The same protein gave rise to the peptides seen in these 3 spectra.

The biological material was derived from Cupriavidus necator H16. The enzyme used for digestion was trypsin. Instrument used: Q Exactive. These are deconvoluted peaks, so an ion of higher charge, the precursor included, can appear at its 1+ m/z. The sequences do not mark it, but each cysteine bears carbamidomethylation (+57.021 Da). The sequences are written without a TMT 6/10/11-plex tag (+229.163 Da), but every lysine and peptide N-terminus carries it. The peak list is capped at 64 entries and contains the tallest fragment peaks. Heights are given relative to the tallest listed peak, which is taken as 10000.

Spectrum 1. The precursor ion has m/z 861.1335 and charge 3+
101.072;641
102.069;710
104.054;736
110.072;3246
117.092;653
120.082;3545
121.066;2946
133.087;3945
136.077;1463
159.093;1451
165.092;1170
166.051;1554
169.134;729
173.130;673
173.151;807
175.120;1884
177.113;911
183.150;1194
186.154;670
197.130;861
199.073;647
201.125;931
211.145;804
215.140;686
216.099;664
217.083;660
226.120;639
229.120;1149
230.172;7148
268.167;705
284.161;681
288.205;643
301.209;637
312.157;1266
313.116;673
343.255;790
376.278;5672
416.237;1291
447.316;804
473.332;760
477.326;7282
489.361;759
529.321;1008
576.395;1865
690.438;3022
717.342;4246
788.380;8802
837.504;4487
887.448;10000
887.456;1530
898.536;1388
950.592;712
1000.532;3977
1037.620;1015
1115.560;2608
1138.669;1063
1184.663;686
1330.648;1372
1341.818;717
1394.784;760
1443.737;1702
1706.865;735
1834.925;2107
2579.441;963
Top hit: ADWDAVIDTNLTSLFNVTK (confident)
Explained peaks:
376.278,y1
477.326,y2
576.395,y3
690.438,y4
837.504,y5
950.592,y6
1037.620,y7
1138.669,y8
301.209,b1
416.237,b2
717.342,b4
788.380,b5
887.448,b6
1000.532,b7
1115.560,b8
1330.648,b10
1443.737,b11
173.130,SL-CO internal
197.130,LT-H2O internal
199.073,DT-H2O internal
201.125,SL internal
215.140,LT internal
216.099,TN internal
217.083,DT internal
229.120,ID internal
120.082,imm(F)
159.093,imm(W)
230.172,tag ion

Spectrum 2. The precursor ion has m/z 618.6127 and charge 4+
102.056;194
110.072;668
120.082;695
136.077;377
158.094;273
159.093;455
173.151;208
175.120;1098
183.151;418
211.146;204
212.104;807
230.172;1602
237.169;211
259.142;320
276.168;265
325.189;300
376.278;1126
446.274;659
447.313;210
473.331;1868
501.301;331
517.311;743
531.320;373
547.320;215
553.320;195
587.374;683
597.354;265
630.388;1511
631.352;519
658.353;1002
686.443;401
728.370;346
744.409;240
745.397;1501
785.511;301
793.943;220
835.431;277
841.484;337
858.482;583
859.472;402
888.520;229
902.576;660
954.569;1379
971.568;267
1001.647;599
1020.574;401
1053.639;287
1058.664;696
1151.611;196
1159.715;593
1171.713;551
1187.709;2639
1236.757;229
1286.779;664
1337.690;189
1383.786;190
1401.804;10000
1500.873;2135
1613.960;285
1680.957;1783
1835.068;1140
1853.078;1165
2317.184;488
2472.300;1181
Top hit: VKSEVGEVDVLINNAGITR (confident)
Explained peaks:
175.120,y1
276.168,y2
446.274,y4
517.311,y5
631.352,y6
745.397,y7
858.482,y8
971.568,y9
902.576,b4
1001.647,b5
1058.664,b6
1187.709,b7
1286.779,b8
1401.804,b9
1500.873,b10
1613.960,b11
158.094,y1-NH3
259.142,y2-NH3
728.370,y7-NH3
1383.786,b9-H2O
1159.715,a7
102.056,imm(E)
230.172,tag ion

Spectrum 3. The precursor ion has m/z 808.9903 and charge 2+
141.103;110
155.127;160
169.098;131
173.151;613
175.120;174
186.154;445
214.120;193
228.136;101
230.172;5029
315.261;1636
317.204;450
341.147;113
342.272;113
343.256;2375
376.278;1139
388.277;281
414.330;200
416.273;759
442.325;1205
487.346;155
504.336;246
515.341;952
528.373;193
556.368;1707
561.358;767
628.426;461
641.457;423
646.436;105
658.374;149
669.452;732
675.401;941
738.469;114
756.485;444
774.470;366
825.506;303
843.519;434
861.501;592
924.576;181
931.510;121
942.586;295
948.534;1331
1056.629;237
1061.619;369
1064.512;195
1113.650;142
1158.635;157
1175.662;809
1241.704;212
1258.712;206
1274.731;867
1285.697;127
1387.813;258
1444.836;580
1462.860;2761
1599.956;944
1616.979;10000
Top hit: IVNISSVNGQK (confident)
Explained peaks:
376.278,y1
504.336,y2
561.358,y3
675.401,y4
774.470,y5
861.501,y6
948.534,y7
1061.619,y8
1175.662,y9
1274.731,y10
343.256,b1
442.325,b2
556.368,b3
669.452,b4
756.485,b5
843.519,b6
942.586,b7
1056.629,b8
1113.650,b9
1241.704,b10
658.374,y4-NH3
931.510,y7-NH3
1158.635,y9-NH3
738.469,b5-H2O
825.506,b6-H2O
924.576,b7-H2O
315.261,a1
414.330,a2
528.373,a3
641.457,a4
1616.979,p
214.120,VN internal
228.136,NI internal
230.172,tag ion

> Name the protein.
Acetoacetyl-CoA reductase (phaB, P14697).

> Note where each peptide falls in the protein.
VKSEVGEVDVLINNAGITR (75-93), ADWDAVIDTNLTSLFNVTK (103-121), IVNISSVNGQK (135-145).

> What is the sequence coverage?
49 of its 246 residues (20%).